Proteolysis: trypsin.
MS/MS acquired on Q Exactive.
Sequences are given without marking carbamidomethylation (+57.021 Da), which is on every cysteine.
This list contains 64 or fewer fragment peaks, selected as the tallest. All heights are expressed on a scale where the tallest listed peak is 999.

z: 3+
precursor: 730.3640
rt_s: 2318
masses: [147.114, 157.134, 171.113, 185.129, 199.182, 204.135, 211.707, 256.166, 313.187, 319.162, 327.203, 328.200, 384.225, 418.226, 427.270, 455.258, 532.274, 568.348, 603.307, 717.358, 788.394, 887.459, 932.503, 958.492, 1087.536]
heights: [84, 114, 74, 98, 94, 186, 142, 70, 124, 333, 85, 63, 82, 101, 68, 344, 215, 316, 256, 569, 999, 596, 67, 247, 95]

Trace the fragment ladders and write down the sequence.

Precursor m/z 730.3640, charge 3+, neutral mass 2188.070 Da.

y series | from C-terminus | start H2O + H+ (19.018):
y1 147.114: +128.096 = K
y2 204.135: +57.021 = G
y3 319.162: +115.027 = D
y4 418.226: +99.064 = V
y5 532.274: +114.048 = N
y6 603.307: +71.033 = A
y7 717.358: +114.051 = N
y8 788.394: +71.036 = A
y9 887.459: +99.065 = V
y10 958.492: +71.033 = A
y11 1087.536: +129.044 = E
Subtract the last y ion from the whole peptide (MH+): 1101.54 = an unresolved gap

b fragments, read from the N-terminus, starting with one proton (1.007):
b2 185.129: +184.122 = a gap (could be A + L/I, in either order)
b3 313.187: +128.058 = Q
b4 384.225: +71.038 = A
b5 455.258: +71.033 = A
b6 568.348: +113.090 = L/I

The complement of y 1087.536 lies 534.20 from b 568.348: an unresolved gap

Combined: [184.122 Da]QAAL[534.20 Da]EAVANANVDGK. These steps give only the mass of each gap. L stands for leucine or isoleucine, which have the same mass.

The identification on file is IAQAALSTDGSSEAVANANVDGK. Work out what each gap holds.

The gap of 184.122 is IA, calculated 184.121.
The gap of 534.20 is STDGSS, calculated 534.192.
The whole peptide comes to 2188.061 Da, against 2188.070 measured.

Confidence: 0.99
Interpreted peaks:
147.114 → y1
157.134 → a2
171.113 → int. AV
185.129 → b2
204.135 → y2
256.166 → int. AAL
313.187 → b3
319.162 → y3
384.225 → b4
418.226 → y4
427.270 → a5
455.258 → b5
532.274 → y5
568.348 → b6
603.307 → y6
717.358 → y7
788.394 → y8
887.459 → y9
958.492 → y10
1087.536 → y11